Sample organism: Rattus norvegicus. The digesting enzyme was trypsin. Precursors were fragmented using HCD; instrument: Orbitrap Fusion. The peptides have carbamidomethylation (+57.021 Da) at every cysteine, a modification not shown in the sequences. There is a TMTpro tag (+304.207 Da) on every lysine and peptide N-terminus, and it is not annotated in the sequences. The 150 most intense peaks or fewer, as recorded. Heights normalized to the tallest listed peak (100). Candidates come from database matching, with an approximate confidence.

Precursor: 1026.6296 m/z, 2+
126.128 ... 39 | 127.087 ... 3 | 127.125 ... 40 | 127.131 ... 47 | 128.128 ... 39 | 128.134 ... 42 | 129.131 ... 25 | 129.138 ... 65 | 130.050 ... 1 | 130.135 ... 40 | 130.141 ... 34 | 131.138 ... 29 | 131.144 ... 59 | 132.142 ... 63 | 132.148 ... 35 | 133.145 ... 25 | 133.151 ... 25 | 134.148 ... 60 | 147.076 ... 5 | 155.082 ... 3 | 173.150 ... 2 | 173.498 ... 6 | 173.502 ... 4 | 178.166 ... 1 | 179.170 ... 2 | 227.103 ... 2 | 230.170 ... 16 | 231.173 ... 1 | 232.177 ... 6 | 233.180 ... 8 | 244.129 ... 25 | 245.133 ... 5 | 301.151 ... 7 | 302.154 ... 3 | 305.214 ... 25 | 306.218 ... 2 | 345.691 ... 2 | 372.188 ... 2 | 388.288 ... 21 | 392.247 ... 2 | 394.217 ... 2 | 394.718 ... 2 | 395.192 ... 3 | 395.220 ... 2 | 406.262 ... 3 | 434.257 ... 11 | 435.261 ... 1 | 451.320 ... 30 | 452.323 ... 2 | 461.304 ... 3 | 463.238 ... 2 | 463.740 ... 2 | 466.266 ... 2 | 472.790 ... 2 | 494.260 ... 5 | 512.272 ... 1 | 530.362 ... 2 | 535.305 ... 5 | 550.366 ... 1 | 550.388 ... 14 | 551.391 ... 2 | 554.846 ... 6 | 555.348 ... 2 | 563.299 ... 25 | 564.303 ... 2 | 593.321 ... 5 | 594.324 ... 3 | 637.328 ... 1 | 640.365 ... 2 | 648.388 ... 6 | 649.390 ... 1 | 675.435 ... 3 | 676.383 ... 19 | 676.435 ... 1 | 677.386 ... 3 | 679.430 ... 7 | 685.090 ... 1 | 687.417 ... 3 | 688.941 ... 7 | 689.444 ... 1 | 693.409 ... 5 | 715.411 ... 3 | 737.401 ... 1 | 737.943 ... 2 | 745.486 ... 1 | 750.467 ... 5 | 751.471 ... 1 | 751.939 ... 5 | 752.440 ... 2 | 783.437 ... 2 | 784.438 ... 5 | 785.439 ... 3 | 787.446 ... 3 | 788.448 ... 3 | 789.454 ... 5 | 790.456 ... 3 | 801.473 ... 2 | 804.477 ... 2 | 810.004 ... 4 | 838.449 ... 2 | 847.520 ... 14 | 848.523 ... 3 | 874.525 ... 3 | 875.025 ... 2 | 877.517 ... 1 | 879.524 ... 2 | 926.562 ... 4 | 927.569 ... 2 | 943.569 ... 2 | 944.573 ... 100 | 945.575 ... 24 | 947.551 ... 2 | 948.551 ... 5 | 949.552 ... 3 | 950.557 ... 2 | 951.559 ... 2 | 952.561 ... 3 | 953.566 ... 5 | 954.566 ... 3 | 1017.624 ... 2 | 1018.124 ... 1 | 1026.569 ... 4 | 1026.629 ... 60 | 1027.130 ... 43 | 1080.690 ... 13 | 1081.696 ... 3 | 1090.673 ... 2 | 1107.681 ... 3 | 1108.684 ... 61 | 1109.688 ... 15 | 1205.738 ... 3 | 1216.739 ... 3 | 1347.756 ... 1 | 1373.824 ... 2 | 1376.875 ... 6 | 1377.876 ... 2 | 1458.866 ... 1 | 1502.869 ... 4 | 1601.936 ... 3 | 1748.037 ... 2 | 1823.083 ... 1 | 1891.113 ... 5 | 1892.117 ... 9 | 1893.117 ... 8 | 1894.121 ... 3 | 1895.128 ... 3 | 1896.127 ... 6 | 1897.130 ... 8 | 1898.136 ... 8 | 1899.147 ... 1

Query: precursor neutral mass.
2051.245 Da, calculated as (m/z − 1.00728) × 2.

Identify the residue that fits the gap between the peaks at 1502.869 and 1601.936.
Gap of 99.067 observed, consistent with residue mass 99.068 for valine (V).

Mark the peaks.
451.32 = y1, 550.39 = y2, 679.43 = y3, 750.47 = y4, 847.52 = y5, 944.57 = y6, 472.79 = y6 2+, 1376.88 = y7, 688.94 = y7 2+, 745.49 = y8 2+, 810.00 = y9 2+, 434.26 = b1, 563.30 = b2, 676.38 = b3, 1108.68 = b4, 1205.74 = b5, 1373.82 = b7, 687.42 = b7 2+, 1502.87 = b8, 751.94 = b8 2+, 1601.94 = b9, 801.47 = b9 2+, 926.56 = y6-H2O, 1090.67 = b4-H2O, 406.26 = a1, 535.31 = a2, 648.39 = a3, 1080.69 = a4, 1017.62 = prec-H2O 2+, 1026.63 = prec 2+, 395.19 = internal PPAE, 494.26 = internal PPAEV, 530.36 = internal KP, 675.44 = internal EIK, 305.21 = tag ion, 126.13 = reporter, 127.13 = reporter, 127.13 = reporter, 128.13 = reporter, 128.13 = reporter, 129.13 = reporter, 129.14 = reporter, 130.14 = reporter, 130.14 = reporter, 131.14 = reporter, 131.14 = reporter, 132.14 = reporter, 132.15 = reporter, 133.15 = reporter, 133.15 = reporter, 134.15 = reporter, 306.22 = tag ion M+1, 435.26 = b1 M+1, 452.32 = y1 M+1, 551.39 = y2 M+1, 564.30 = b2 M+1, 649.39 = a3 M+1, 676.44 = internal EIK M+1, 677.39 = b3 M+1, 689.44 = y7 2+ M+1, 751.47 = y4 M+1, 752.44 = b8 2+ M+1, 848.52 = y5 M+1, 927.57 = y6-H2O M+1, 945.58 = y6 M+1, 1018.12 = prec-H2O 2+ M+1, 1027.13 = prec 2+ M+1, 1081.70 = a4 M+1, 1109.69 = b4 M+1, 1377.88 = y7 M+1

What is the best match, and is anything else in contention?
EEIKPPAEVK 99%

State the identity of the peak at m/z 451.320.
The peak at m/z 451.320 is assigned to y1, which represents the last residue (K), charge 1+.

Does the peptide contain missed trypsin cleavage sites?
No missed sites.

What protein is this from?
Neurofilament heavy polypeptide (Nefh, P16884), residues 792 to 801.